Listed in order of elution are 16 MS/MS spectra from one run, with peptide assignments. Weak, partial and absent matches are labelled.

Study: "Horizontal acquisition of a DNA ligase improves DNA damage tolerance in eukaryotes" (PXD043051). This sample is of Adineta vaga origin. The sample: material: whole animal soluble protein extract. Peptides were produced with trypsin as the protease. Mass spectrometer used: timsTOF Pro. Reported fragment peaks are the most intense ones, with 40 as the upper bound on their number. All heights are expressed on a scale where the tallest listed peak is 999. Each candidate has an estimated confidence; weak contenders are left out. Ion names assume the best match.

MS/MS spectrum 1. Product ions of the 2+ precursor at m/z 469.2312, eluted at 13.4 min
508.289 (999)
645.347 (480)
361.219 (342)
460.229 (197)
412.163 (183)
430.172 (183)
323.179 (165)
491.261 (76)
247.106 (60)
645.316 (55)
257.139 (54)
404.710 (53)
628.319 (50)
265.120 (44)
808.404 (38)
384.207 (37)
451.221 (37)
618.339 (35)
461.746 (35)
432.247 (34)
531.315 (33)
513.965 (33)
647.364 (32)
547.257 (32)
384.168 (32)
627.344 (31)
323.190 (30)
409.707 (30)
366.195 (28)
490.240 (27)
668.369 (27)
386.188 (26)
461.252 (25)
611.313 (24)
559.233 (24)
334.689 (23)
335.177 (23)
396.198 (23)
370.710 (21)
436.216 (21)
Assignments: 508.289 y4; 645.347 y5; 361.219 y3; 460.229 p-H2O²⁺; 412.163 b3-H2O; 430.172 b3; 323.179 y5²⁺; 491.261 y4-NH3; 404.710 y6²⁺; 628.319 y5-NH3; 265.120 a2; 808.404 y6; 627.344 y5-H2O; 559.233 b4-H2O; 396.198 y6-NH3²⁺
Sequence: EYHFVSR
Probability correct: 0.85
Elemental formula: C43H60N12O12; Explained intensity: 78%; Stretches of unproven order: V5-R7

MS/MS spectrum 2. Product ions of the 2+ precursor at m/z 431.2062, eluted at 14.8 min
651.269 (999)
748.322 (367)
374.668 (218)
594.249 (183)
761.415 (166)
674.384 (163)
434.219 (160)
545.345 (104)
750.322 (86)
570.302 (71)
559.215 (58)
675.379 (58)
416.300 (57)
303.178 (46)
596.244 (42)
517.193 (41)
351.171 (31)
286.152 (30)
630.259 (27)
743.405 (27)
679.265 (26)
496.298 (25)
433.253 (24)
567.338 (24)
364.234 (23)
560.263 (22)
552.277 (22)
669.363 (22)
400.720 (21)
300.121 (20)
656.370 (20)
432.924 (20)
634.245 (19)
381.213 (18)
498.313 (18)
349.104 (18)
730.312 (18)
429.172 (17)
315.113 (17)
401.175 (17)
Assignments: 651.269 y6; 748.322 y7; 374.668 y7²⁺; 594.249 y5; 434.219 y4; 303.178 y3; 517.193 internal PGC(+57.02)MA; 286.152 y3-NH3; 634.245 y6-NH3; 315.113 internal PGC(+57.02)
Sequence: LPGC(+57.02)MAGR
Probability correct: 0.95
Elemental formula: C34H60N12O10S2; Explained intensity: 62%; Stretches of unproven order: A6-R8

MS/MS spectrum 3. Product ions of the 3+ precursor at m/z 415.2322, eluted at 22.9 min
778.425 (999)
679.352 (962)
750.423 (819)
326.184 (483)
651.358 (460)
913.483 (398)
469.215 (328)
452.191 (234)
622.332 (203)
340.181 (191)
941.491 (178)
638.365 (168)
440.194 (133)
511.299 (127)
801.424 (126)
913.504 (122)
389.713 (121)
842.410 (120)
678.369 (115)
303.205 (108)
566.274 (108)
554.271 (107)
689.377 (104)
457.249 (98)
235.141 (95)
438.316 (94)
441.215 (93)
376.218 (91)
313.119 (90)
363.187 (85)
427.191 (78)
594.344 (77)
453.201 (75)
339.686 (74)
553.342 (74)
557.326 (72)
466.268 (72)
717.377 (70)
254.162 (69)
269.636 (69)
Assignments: nothing assigned
Sequence: no reliable match

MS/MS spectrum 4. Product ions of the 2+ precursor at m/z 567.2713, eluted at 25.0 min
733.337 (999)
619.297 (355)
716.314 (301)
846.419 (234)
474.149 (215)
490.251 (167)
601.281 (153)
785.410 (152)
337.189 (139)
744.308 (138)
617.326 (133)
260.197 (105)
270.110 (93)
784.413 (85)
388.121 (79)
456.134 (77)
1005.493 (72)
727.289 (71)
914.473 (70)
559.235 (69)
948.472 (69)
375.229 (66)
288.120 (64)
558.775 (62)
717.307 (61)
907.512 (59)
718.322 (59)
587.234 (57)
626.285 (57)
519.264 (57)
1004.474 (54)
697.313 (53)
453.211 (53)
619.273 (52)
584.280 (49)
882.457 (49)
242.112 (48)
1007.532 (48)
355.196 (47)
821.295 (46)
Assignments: 733.337 y6; 619.297 y5; 716.314 y6-NH3; 846.419 y7; 474.149 internal NEDD; 490.251 y4; 601.281 y5-H2O; 260.197 y2; 270.110 b3-H2O; 375.229 y3; 288.120 b3; 626.285 b6-H2O
Sequence: EGTLNEDDLK
Probability correct: 0.65
Other candidates: EGTINEDDLK, 0.35

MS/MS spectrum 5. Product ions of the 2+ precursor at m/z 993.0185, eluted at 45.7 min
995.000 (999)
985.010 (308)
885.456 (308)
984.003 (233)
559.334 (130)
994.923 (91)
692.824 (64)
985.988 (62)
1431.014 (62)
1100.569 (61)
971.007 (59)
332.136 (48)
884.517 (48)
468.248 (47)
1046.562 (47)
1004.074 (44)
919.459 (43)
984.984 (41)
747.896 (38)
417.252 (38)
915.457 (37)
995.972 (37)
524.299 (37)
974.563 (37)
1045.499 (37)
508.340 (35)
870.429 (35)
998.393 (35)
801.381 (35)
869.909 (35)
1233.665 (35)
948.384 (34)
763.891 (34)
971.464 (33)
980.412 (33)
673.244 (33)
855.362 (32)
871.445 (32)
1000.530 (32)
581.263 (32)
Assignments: 885.456 y7; 984.003 p-H2O²⁺; 559.334 y4; 1100.569 b10; 884.517 b8; 508.340 b5-H2O
Sequence: VLTLVTQETDNPDLRDR
Probability correct: 0.50

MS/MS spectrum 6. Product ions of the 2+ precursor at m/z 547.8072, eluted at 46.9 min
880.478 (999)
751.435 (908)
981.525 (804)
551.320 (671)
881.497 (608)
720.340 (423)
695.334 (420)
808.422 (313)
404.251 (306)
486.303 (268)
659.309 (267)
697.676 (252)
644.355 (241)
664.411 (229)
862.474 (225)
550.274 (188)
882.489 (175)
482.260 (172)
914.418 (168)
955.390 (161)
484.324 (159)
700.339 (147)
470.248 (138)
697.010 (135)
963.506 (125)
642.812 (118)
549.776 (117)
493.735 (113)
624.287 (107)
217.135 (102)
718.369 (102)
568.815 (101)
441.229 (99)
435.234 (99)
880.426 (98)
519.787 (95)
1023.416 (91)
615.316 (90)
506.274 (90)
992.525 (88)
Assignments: 880.478 y8; 751.435 y7; 981.525 y9; 551.320 y5; 404.251 y4; 664.411 y6; 862.474 y8-H2O; 482.260 y9-H2O²⁺
Sequence: ITESLFGVTK
Probability correct: 0.99
Elemental formula: C50H83N11O16; Explained intensity: 43%; Stretches of unproven order: G7-K10

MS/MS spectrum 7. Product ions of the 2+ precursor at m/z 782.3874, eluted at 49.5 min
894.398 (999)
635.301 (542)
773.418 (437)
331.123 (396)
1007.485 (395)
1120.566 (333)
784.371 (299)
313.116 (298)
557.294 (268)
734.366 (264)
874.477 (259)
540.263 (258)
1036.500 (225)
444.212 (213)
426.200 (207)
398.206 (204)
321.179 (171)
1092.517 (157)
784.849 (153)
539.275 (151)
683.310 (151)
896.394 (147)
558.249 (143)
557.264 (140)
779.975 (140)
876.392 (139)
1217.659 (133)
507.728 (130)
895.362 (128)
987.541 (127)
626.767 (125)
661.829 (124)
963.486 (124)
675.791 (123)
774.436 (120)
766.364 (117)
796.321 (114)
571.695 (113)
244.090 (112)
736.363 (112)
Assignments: 894.398 y9; 635.301 y7; 331.123 b3; 1007.485 y10; 1120.566 y11; 313.116 b3-H2O; 557.294 b5; 734.366 y8; 540.263 b5-NH3; 444.212 b4; 426.200 b4-H2O; 539.275 b5-H2O; 876.392 y9-H2O; 244.090 b2
Sequence: ENSIIIC(+57.02)VGETGSGK
Probability correct: 0.99
Elemental formula: C64H110N18O25S; Explained intensity: 52%; Stretches of unproven order: E1-N2, G9-K15

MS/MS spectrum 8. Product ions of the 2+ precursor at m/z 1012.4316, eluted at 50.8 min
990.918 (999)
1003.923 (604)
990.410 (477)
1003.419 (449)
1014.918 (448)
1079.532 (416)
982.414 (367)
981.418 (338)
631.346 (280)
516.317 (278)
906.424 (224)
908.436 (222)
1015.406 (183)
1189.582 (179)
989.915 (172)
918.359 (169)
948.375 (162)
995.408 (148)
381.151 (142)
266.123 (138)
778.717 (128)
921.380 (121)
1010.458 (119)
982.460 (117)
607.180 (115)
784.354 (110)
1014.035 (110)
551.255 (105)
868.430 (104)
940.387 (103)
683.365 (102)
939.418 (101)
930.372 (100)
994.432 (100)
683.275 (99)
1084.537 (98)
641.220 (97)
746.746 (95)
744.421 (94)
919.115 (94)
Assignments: nothing assigned
Sequence: no reliable match

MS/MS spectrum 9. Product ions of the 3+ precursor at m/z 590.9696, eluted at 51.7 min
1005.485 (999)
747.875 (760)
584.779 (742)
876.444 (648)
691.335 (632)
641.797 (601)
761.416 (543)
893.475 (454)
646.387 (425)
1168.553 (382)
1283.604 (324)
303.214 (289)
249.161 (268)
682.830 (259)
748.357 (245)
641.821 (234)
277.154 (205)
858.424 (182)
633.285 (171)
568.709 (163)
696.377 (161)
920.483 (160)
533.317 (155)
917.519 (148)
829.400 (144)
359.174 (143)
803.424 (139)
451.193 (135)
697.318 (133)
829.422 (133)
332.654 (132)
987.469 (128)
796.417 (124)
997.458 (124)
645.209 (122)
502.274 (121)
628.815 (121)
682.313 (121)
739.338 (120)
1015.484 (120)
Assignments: nothing assigned
Sequence: unidentified

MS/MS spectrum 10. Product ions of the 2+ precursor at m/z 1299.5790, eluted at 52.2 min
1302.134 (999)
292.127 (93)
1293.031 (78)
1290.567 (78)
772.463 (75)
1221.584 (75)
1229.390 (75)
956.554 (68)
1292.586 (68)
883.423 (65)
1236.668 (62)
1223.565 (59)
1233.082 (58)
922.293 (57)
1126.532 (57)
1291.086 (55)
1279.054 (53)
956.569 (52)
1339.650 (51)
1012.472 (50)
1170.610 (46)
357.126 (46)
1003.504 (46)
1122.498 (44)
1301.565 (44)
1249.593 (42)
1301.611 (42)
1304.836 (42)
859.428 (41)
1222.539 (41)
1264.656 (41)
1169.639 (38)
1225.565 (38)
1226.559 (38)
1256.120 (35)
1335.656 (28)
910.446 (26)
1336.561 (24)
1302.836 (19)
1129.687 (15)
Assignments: nothing assigned
Sequence: none found

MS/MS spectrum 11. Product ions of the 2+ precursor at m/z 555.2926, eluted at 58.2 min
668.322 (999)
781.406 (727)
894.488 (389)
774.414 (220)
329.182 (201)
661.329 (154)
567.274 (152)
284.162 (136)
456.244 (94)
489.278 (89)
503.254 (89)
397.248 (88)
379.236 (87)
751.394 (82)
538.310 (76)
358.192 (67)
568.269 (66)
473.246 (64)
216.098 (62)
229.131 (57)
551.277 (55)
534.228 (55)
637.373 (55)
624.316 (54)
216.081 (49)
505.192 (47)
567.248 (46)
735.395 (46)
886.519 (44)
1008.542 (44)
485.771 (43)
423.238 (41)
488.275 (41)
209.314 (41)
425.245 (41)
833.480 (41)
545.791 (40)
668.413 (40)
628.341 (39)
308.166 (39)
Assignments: 668.322 y5; 781.406 y6; 894.488 y7; 329.182 b3; 567.274 y4; 216.098 b2; 1008.542 y8; 425.245 b4-NH3
Sequence: TNLITNMFR
Probability correct: 0.90
Elemental formula: C48H80N14O14S; Explained intensity: 54%; Stretches of unproven order: N6-R9

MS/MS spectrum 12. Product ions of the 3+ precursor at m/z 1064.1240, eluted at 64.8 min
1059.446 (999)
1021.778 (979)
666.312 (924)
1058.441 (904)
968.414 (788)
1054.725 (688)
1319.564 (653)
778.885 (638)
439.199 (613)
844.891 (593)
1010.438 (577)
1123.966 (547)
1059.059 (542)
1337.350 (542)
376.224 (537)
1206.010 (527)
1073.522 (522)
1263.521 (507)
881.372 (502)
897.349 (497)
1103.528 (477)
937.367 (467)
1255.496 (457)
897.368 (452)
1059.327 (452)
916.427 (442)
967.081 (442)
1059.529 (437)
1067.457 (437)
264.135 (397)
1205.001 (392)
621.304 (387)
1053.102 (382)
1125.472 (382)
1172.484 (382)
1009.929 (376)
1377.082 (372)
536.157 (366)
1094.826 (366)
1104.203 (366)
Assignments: 1059.446 b9 M+1; 666.312 b6; 1058.441 b9; 1319.564 y22²⁺; 439.199 b4; 1010.438 y17²⁺ M+1; 1123.966 y19²⁺; 897.368 y15²⁺; 1172.484 b10; 1009.929 y17²⁺
Sequence: AGFYNLDYNNPQGC(+57.02)QAC(+57.02)DC(+57.02)HPYGIIDK
Probability correct: 0.60

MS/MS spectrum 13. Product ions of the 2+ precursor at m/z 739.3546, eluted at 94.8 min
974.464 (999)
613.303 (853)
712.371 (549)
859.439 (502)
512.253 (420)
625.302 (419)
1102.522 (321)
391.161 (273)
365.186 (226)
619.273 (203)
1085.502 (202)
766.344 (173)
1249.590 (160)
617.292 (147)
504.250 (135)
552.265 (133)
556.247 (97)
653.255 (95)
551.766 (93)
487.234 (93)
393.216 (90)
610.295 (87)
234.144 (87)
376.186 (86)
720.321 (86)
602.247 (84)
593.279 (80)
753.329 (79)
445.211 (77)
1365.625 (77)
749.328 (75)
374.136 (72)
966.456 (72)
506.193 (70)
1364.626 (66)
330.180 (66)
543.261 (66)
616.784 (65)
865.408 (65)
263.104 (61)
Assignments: 974.464 y8; 512.253 y4; 625.302 y10²⁺; 1102.522 y9; 391.161 internal DFQ; 365.186 y3; 1085.502 y9-NH3; 1249.590 y10; 504.250 b4; 551.766 y9²⁺; 234.144 y2; 376.186 b3; 1365.625 y11 M+1; 966.456 b8; 1364.626 y11; 616.784 y10-NH3²⁺; 263.104 internal DF
Sequence: LDFQEFVSFMSK
Probability correct: 0.95
Elemental formula: C69H100N14O20S; Explained intensity: 49%; Stretches of unproven order: E5-S8, S11-K12

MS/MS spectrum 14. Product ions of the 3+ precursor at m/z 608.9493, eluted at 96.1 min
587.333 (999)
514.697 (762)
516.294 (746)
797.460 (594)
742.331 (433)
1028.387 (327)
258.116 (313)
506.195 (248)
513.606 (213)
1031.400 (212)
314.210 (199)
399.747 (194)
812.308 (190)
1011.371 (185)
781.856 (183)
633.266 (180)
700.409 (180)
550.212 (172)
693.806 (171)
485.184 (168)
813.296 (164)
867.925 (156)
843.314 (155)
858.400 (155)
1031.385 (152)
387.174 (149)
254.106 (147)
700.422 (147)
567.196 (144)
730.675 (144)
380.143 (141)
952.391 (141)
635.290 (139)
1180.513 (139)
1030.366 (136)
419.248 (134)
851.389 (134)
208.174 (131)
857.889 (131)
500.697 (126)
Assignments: nothing assigned
Sequence: unassigned

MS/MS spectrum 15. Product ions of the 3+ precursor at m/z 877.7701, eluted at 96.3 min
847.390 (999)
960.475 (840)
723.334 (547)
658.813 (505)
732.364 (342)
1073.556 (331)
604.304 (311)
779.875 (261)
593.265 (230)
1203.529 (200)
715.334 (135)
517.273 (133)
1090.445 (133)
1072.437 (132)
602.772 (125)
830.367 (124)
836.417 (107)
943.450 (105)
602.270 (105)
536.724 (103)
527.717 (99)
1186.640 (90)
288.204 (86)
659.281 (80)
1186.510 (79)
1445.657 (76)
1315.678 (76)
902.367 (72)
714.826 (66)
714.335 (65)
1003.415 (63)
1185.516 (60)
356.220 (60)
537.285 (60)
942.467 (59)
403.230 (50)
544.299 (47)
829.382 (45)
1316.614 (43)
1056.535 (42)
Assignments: 960.475 y8; 658.813 b11²⁺; 1073.556 y9; 779.875 b13²⁺; 836.417 b14²⁺; 943.450 y8-NH3; 288.204 y2; 1315.678 y11; 537.285 y9²⁺; 942.467 y8-H2O; 1316.614 b11; 1056.535 y9-NH3
Sequence: IDAM(+15.99)QNIEQRTLEIESDNNILR
Probability correct: 0.50
Other candidates: IDAM(+15.99)QNIEQRTELIESDNNILR, 0.10

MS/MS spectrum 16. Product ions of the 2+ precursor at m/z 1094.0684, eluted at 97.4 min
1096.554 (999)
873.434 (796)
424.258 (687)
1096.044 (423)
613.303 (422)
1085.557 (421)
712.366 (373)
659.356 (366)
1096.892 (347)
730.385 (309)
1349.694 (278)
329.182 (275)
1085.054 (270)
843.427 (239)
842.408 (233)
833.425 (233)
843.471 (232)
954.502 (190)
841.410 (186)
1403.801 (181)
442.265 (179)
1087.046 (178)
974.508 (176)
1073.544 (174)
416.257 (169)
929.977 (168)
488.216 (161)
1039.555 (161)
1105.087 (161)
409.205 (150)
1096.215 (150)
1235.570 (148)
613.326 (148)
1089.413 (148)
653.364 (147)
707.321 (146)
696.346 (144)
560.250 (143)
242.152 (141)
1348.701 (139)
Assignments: nothing assigned
Sequence: unassigned